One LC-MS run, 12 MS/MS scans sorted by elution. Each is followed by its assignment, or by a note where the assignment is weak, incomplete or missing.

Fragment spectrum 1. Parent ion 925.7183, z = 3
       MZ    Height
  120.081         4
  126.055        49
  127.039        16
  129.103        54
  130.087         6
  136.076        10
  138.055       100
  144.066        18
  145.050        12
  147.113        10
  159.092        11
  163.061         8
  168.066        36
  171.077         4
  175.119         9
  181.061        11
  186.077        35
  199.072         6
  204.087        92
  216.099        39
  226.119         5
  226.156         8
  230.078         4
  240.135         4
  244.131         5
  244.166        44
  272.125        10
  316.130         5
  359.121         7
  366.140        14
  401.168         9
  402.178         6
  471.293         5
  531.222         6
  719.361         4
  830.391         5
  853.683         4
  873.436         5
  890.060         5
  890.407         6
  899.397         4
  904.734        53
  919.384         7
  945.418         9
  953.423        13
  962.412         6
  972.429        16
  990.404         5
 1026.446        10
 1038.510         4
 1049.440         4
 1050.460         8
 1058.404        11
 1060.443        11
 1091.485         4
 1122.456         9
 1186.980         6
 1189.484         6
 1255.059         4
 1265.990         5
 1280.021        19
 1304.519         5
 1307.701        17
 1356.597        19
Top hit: SQWEKPGGPASDDDDEDDDDEGGIPK picked at isotope +1 (almost certain)
Matched intensity: 32%
Bond coverage: 13 of 25
Protein match: Peptidyl-prolyl cis-trans isomerase (692898, Q2F5X0)
Location: 34-59
Taxon: Bombyx mori
Precursor neutral mass: 2774.133 Da (M+1 peak)
Assigned peaks: y1-H2O 129.10; y1-NH3 130.09; y1 147.11; Imm-W 159.09; b2-NH3 199.07; b2 216.10; internal GPA 226.12; y2-H2O 226.16; y2 244.17; internal DEGG 359.12; b3 402.18; y5 471.29; b4 531.22; y8 830.39; y24³⁺ 853.68; prec-H2O³⁺ 919.38; y9 945.42; b10 1038.51; y21²⁺ 1058.40; y10 1060.44; y22²⁺ 1122.46; y23²⁺ 1186.98; y11 1189.48; b24²⁺ 1265.99; y24²⁺ 1280.02; y12 1304.52

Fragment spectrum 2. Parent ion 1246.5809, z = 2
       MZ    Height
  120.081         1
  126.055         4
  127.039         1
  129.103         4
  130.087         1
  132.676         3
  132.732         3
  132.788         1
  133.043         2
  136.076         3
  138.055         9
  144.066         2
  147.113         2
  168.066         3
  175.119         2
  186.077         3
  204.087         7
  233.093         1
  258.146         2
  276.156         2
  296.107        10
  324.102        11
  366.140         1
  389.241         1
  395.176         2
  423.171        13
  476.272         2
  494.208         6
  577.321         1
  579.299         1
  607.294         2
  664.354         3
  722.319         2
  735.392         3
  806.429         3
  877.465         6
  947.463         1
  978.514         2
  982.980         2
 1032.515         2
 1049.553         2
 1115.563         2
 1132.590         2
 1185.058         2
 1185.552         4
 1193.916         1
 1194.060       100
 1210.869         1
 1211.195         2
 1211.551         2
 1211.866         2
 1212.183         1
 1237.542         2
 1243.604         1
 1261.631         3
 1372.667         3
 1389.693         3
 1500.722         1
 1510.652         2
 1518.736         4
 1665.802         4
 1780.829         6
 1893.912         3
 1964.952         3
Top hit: C[+57.0215]YVALDFEQEMQTAAASTSLEK (almost certain)
Matched intensity: 29%
Bond coverage: 15 of 21
Protein match: Actin, muscle-type A2 (P07837)
Location: 218-239
Taxon: Bombyx mori
Precursor neutral mass: 2491.147 Da
Assigned peaks: Imm-F 120.08; y1-H2O 129.10; y1-NH3 130.09; a1 133.04; Imm-Y 136.08; y1 147.11; y2-H2O 258.15; y2 276.16; a2 296.11; b2 324.10; y3 389.24; a3 395.18; b3 423.17; y4 476.27; b4 494.21; y5 577.32; a5 579.30; b5 607.29; y6 664.35; b6 722.32; y7 735.39; y8 806.43; y9 877.47; y10 978.51

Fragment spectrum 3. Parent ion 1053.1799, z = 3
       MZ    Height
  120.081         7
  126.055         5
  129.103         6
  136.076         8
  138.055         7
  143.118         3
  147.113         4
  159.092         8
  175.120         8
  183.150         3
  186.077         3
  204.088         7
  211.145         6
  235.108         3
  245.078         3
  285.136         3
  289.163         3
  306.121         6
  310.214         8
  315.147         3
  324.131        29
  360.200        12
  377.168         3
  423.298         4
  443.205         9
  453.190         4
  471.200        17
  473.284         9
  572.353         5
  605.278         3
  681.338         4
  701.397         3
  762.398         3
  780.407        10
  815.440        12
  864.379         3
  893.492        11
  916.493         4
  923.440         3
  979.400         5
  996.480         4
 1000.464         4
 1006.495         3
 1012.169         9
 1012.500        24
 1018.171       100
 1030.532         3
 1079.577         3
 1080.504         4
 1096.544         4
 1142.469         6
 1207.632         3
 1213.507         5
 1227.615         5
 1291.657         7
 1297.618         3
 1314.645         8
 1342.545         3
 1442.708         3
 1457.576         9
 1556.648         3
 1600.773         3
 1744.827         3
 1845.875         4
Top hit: none found
Precursor neutral mass: 3156.518 Da

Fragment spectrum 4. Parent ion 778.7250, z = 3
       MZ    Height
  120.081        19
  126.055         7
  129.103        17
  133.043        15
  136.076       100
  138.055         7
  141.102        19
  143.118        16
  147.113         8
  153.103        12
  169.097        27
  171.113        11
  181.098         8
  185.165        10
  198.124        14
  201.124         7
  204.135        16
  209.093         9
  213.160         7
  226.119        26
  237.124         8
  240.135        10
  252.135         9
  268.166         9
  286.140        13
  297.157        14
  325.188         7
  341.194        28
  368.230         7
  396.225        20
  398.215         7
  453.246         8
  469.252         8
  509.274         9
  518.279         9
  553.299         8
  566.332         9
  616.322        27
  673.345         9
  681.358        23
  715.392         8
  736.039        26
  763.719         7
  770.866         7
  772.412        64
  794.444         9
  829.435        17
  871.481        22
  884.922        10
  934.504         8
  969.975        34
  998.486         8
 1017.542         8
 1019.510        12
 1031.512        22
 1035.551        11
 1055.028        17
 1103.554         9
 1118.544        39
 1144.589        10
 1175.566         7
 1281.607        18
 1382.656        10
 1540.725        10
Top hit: [+57.0215]-APAVGIDLGTTYSC[+57.0215]VGVFQHGK (highly likely)
Matched intensity: 81%
Bond coverage: 20 of 21
Protein match: Heat shock 70 kDa protein cognate 4 (BmHSC70-4, Q8N0P2)
Location: 4-25
Taxon: Bombyx mori
Precursor neutral mass: 2333.153 Da
Assigned peaks: Imm-F 120.08; y1-H2O 129.10; Imm-C(cam) 133.04; Imm-Y 136.08; internal PA-CO 141.10; internal AV-CO 143.12; y1 147.11; internal PA 169.10; internal AV 171.11; a2 198.12; y2 204.14; b2 226.12; internal PAV 268.17; internal GID 286.14; b3 297.16; internal PAVG 325.19; y3 341.19; a4 368.23; b4 396.23; b5 453.25; y4 469.25; internal PAVGID 553.30; b6 566.33; y5 616.32; b7 681.36; y6 715.39; y21³⁺ 736.04; y14²⁺ 770.87; y7 772.41; b8 794.44; y8 871.48; y16²⁺ 884.92; b10-H2O 934.50; y18²⁺ 969.98; y19²⁺ 1019.51; y9 1031.51; b11-H2O 1035.55; y20²⁺ 1055.03; y21²⁺ 1103.55; y10 1118.54; y11 1281.61; y12 1382.66; y14 1540.73

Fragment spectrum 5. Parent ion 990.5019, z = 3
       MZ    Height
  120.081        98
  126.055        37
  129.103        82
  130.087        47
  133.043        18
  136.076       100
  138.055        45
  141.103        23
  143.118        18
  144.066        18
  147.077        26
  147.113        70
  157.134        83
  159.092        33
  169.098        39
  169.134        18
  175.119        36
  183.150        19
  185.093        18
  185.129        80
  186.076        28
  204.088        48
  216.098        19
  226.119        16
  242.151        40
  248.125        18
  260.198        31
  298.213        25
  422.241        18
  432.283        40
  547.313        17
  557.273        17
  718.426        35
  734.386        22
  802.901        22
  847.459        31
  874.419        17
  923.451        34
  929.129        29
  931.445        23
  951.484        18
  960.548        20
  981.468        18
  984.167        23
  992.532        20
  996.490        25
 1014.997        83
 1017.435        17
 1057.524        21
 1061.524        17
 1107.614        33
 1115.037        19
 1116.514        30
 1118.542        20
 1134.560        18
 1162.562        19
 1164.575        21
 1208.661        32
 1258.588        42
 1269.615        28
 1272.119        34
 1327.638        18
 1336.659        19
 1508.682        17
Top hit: ALLQSQVDHITEQC[+57.0215]HTFINSVDTAIK picked at isotope +1 (almost certain)
Matched intensity: 50%
Bond coverage: 16 of 25
Protein match: Sorting nexin (101740506, A0A8R2G958)
Location: 351-376
Taxon: Bombyx mori
Precursor neutral mass: 2968.484 Da (M+1 peak)
Assigned peaks: Imm-F 120.08; y1-H2O 129.10; y1-NH3 130.09; Imm-C(cam) 133.04; y1 147.11; a2 157.13; b2 185.13; internal QS 216.10; internal LQ 242.15; y2 260.20; b3 298.21; y4 432.28; y5 547.31; y8 847.46; y16-H2O²⁺ 923.45; b16²⁺ 931.45; y9 960.55; prec-H2O³⁺ 984.17; b9 992.53; y18²⁺ 1057.52; b18²⁺ 1061.52; y10 1107.61; y19²⁺ 1115.04; b19²⁺ 1118.54; y20²⁺ 1164.58; y11 1208.66; y22²⁺ 1272.12; y23-NH3²⁺ 1327.64

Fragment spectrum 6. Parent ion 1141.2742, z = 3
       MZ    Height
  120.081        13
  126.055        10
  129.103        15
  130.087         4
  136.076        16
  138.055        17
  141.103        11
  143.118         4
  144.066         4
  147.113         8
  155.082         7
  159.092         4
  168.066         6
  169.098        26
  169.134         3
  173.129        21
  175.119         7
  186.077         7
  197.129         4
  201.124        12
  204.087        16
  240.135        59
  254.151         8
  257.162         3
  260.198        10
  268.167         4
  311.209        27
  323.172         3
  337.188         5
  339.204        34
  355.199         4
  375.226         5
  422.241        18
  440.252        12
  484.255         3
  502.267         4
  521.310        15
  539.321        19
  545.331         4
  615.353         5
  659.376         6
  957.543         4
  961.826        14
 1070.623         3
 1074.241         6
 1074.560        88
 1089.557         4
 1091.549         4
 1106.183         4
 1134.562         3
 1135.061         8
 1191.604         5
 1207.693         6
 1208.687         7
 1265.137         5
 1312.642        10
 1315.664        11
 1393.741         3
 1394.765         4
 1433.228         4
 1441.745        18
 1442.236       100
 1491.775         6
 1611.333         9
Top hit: TVPAAVPGVTFLSGGQ[+0.9840]SEEEASVHLNAINAVDLK (less likely)
Precursor neutral mass: 3420.801 Da
Assigned peaks: Imm-F 120.08; y1-H2O 129.10; y1-NH3 130.09; y1 147.11; a2 173.13; b2 201.12; internal PAA 240.14; internal VPG 254.15; y2 260.20; internal VPA 268.17; internal VPAA 339.20; internal PGVT 355.20; y3 375.23; b5-H2O 422.24; b5 440.25; internal PGVTF 502.27; b6-H2O 521.31; b6 539.32; y5 545.33; internal PGVTFL 615.35; y6 659.38; y9 957.54; y10 1070.62; y32³⁺ 1074.56; y21²⁺ 1091.55; y22²⁺ 1135.06; y23²⁺ 1191.60; y11 1207.69; y11 13C 1208.69; y24²⁺ 1265.14; y25²⁺ 1315.66; y28-H2O²⁺ 1433.23; y28²⁺ 1442.24; y29²⁺ 1491.78; y32²⁺ 1611.33

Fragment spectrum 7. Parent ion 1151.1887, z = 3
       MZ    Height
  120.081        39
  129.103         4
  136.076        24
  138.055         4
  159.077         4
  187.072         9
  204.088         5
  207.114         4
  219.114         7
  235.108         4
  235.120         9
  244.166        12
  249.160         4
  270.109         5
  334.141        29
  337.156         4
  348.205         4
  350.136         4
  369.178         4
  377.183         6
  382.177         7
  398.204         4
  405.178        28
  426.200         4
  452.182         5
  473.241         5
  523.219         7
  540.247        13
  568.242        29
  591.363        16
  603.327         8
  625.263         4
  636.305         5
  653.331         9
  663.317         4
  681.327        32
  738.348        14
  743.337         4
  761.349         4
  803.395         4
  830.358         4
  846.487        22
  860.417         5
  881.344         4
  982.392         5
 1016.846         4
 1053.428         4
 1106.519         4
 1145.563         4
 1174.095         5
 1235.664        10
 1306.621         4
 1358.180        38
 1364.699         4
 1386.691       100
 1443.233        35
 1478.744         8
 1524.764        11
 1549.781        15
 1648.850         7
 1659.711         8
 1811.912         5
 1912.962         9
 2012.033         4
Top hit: QTFPGHESDINAVTFFPSGFAFATGSDDATC[+57.0215]R picked at isotope +1 (about even); or QTFPGHESDIN[+0.9840]AVTFFPSGFAFATGSDDATC[+57.0215]R (less likely)
A deamidated peptide is hard to tell from a heavier isotope of the unmodified one.
Precursor neutral mass: 3450.544 Da (M+1 peak)
Assigned peaks (best match): Imm-F 120.08; b3 377.18; y16²⁺ 830.36; y8 881.34; y9 982.39; y10 1053.43; y16 1659.71

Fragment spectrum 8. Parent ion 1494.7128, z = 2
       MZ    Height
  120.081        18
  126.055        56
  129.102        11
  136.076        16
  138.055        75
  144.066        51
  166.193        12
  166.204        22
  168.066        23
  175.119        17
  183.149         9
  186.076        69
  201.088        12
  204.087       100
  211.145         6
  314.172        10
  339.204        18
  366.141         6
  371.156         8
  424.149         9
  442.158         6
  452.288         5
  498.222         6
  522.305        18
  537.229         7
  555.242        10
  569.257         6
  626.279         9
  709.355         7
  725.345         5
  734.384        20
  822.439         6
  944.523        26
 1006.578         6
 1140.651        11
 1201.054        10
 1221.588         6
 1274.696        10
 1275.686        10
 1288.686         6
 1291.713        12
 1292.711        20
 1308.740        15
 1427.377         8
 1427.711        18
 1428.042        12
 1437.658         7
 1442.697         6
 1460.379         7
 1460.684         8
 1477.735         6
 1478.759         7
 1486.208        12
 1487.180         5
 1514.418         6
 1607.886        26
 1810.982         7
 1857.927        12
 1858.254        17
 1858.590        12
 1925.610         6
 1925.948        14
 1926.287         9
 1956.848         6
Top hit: unassigned
Precursor neutral mass: 2987.411 Da

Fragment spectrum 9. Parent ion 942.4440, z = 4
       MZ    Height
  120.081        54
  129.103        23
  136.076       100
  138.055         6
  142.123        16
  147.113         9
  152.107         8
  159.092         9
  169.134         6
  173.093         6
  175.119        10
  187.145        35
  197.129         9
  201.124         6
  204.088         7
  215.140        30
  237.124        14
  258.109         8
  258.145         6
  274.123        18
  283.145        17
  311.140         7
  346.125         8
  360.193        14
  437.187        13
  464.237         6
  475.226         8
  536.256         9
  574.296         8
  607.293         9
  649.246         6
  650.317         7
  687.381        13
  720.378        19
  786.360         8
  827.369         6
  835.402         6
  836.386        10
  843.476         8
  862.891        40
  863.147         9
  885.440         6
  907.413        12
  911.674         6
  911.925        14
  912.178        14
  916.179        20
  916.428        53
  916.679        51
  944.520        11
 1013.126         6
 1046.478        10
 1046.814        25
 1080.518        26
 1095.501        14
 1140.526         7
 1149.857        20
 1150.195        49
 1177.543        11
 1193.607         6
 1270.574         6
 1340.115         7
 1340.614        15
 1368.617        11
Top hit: LC[+57.0215]YVALDFEQEMATAAASTSLEKSYELP[+15.9949]DGQVIT (less likely); or LC[+57.0215]YVALDFEQEM[+15.9949]ATAAASTSLEKSYELPDGQVIT (less likely)
Positional isomers that this scan does not fully resolve.
Precursor neutral mass: 3765.747 Da
Assigned peaks (best match): Imm-F 120.08; Imm-Y 136.08; y2-H2O 215.14; b2 274.12; b3 437.19; b4 536.26; b5 607.29; b6 720.38; b7 835.40; b11 1368.62

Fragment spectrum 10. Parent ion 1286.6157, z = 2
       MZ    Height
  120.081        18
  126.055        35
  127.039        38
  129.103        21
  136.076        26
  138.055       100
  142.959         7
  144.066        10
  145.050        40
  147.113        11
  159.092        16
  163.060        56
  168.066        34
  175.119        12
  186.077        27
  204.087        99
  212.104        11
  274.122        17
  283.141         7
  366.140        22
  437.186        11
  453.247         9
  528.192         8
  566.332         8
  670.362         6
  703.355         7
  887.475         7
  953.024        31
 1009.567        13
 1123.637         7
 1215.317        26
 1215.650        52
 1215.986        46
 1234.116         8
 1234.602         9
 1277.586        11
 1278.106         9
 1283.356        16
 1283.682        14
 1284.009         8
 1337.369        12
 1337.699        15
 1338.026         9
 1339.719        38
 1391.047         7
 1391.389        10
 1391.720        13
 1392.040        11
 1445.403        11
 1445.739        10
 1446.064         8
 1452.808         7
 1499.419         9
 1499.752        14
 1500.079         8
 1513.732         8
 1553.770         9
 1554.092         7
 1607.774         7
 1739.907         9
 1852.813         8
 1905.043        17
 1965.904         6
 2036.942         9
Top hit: LC[+57.0215]YVALHFEQEMATAASSSSLEK (about even)
Precursor neutral mass: 2571.217 Da
Assigned peaks: Imm-F 120.08; y1-H2O 129.10; Imm-Y 136.08; y1 147.11; b2 274.12; b3 437.19; prec-H2O²⁺ 1277.59; prec-NH3²⁺ 1278.11; y17 1852.81; y18 1965.90; y19 2036.94

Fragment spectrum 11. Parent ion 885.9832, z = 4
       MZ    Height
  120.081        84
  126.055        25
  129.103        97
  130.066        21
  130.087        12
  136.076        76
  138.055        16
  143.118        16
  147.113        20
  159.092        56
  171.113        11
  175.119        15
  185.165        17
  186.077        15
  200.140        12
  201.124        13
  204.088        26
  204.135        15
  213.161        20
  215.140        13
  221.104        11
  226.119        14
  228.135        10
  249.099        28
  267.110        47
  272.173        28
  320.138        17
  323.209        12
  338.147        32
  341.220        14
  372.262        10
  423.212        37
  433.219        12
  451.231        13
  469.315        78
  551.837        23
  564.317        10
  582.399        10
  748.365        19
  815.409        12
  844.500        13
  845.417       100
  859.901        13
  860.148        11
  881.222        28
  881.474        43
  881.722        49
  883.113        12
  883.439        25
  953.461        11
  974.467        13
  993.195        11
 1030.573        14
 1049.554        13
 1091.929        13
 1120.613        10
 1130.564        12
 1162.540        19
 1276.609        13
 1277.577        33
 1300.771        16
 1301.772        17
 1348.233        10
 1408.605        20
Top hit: EHALLAFTLGVKQLIVGVNKMDSTEPPYSEPR picked at isotope +1 (highly likely)
Matched intensity: 61%
Bond coverage: 14 of 31
Precursor neutral mass: 3539.904 Da (M+1 peak)
Assigned peaks: Imm-F 120.08; Imm-Y 136.08; internal LG-CO 143.12; internal LG 171.11; y1 175.12; internal IV-CO 185.17; internal IV 213.16; internal TL 215.14; b4²⁺ 226.12; b2-H2O 249.10; b2 267.11; y2 272.17; b3-H2O 320.14; b3 338.15; y7²⁺ 423.21; b4-H2O 433.22; b4 451.23; internal VKQL 469.32; b5 564.32; y6 748.37; y7 845.42; prec-H2O⁴⁺ 881.22; prec-NH3⁴⁺ 881.47; prec-NH3⁴⁺ 13C 881.72; y17²⁺ 953.46; y8 974.47; y30³⁺ 1091.93; y20²⁺ 1130.56; y10 1162.54; y11 1277.58; b25²⁺ 1348.23; y12 1408.61

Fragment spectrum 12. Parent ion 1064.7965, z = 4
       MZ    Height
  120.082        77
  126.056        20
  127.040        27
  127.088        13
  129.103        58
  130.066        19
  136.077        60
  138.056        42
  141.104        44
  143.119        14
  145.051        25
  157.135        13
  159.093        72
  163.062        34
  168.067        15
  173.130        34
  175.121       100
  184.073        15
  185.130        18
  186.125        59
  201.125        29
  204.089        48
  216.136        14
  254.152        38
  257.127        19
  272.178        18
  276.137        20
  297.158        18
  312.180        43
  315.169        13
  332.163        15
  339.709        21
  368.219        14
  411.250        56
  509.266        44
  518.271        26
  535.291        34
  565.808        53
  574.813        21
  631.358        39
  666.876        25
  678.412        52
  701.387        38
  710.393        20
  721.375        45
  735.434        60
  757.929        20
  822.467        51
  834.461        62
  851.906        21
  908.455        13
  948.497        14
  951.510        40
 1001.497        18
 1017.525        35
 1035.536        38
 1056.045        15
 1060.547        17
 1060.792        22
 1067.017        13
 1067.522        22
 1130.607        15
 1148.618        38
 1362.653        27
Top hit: [+57.0215]-KYSVWIGGSILASLSTFQQMWISKEEYDESGPGIVHR (highly likely)
Matched intensity: 78%
Bond coverage: 22 of 36
Protein match: Actin, muscle-type A1 (P07836)
Location: 337-373
Taxon: Bombyx mori
Precursor neutral mass: 4255.157 Da
Assigned peaks: Imm-F 120.08; Imm-Y 136.08; internal LA-CO 157.14; Imm-W 159.09; internal SI-CO 173.13; y1 175.12; internal LA 185.13; b1 186.13; internal SI 201.13; internal SK 216.14; internal QQ 257.13; internal FQ 276.14; y2 312.18; internal IGGS 315.17; b2-NH3 332.16; y6²⁺ 339.71; y7²⁺ 368.22; y3 411.25; b9-H2O²⁺ 509.27; b9²⁺ 518.27; b4 535.29; b10-H2O²⁺ 565.81; b10²⁺ 574.81; b11²⁺ 631.36; b12²⁺ 666.88; y6 678.41; b13-H2O²⁺ 701.39; b13²⁺ 710.39; b5 721.38; y7 735.43; b14-H2O²⁺ 757.93; y8 822.47; b6 834.46; y15²⁺ 851.91; y16²⁺ 908.46; b8 948.50; y9 951.51; y17²⁺ 1001.50; b9-H2O 1017.53; b9 1035.54; prec-NH3⁴⁺ 1060.55; prec-NH3⁴⁺ 13C 1060.79; y18²⁺ 1067.02; y18²⁺ 13C 1067.52; b10-H2O 1130.61; b10 1148.62; y23²⁺ 1362.65

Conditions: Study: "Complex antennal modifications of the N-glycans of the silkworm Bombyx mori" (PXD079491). The sample analysed here came from Bombyx mori. Silkworm proteins, HILIC-enriched and trypsin-digested in solution (or gel bands in-gel digested), run on an Ultimate 3000 nano-HPLC with PepMap precolumn and a Q Exactive HF by LC-MS/MS. Enzyme used for proteolysis: trypsin. Fragmentation: HCD; instrument: Q Exactive HF.